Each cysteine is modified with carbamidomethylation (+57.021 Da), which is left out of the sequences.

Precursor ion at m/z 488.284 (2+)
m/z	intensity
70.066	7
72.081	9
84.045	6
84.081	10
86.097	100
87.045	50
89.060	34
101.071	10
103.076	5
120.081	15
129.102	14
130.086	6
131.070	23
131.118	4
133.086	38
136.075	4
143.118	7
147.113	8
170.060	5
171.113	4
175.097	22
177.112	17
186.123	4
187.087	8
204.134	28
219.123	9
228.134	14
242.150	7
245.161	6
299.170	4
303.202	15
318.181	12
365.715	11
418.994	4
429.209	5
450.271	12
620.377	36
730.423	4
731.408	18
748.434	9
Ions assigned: 147.113 y1; 204.134 y2; 303.202 y3; 450.271 y4; 620.377 y6; 748.434 y7; 228.134 b3; 129.102 y1-H2O; 130.086 y1-NH3; 186.123 y2-H2O; 731.408 y7-NH3; 143.118 int. GL-CO; 171.113 int. GL; 242.150 int. LQ; 299.170 int. GLQ; 318.181 int. GLF; 72.081 imm. V; 84.045 imm. Q-NH3; 84.081 imm. K-NH3; 86.097 imm. L/I; 101.071 imm. Q; 120.081 imm. F
Ranking:
- GGLQGLFVGK	0.99
Modifications: none
Elemental formula: C45H74N12O12
Monoisotopic mass: 974.5549 Da
Share of listed intensity explained: 58%
Backbone bonds with an ion: 6 of 9
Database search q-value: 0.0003
Protein's organism: Segatella baroniae
Precursor neutral mass: 974.553 Da

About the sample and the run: Sample origin: Segatella baroniae B14. Sample details: strain: B14; material: cells; medium: M2-B. For digestion, trypsin was used. MS/MS on Q Exactive HF, fragmentation by HCD.